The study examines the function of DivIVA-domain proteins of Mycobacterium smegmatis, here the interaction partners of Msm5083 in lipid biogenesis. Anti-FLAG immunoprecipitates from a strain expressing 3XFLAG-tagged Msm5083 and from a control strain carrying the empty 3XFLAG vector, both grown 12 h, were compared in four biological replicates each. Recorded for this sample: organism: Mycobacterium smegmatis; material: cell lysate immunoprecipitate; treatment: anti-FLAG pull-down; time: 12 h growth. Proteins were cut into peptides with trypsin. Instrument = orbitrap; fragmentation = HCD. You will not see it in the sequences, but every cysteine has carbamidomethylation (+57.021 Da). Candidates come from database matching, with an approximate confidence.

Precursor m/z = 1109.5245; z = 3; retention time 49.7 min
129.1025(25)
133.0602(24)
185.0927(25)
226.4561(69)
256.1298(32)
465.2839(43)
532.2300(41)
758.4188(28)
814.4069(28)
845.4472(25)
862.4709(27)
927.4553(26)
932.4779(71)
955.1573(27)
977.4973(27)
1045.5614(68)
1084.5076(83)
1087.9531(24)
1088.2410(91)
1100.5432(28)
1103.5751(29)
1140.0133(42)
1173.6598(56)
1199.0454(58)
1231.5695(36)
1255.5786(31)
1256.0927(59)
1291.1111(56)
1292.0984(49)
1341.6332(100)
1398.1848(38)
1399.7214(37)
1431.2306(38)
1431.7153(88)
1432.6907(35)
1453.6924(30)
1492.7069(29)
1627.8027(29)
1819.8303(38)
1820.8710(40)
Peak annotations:
| m/z | ion |
|---|---|
| 185.0927 | b2-H2O |
| 256.1298 | b3-H2O |
| 532.2300 | b5 |
| 845.4472 | y8-NH3 |
| 862.4709 | y8 |
| 977.4973 | y9 |
| 1084.5076 | y19^2 |
| 1140.0133 | y20-NH3^2 |
| 1199.0454 | y21^2 |
| 1255.5786 | y22^2 |
| 1291.1111 | y23^2 |
| 1341.6332 | y24^2 |
| 1398.1848 | y25^2 |
| 1453.6924 | y26-H2O^2 |
| 1492.7069 | y13 |
| 1819.8303 | y16 |
First choice: TTAEEITALTQPNHPDDWTDLDTLSVDTAR, probable
Chemical formula: C141H220N38O55
Calculated monoisotopic mass: 3325.5586 Da
Error: -2.1 ppm
Bonds covered: 10 of 29
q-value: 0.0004
Observed mass: 3325.552 Da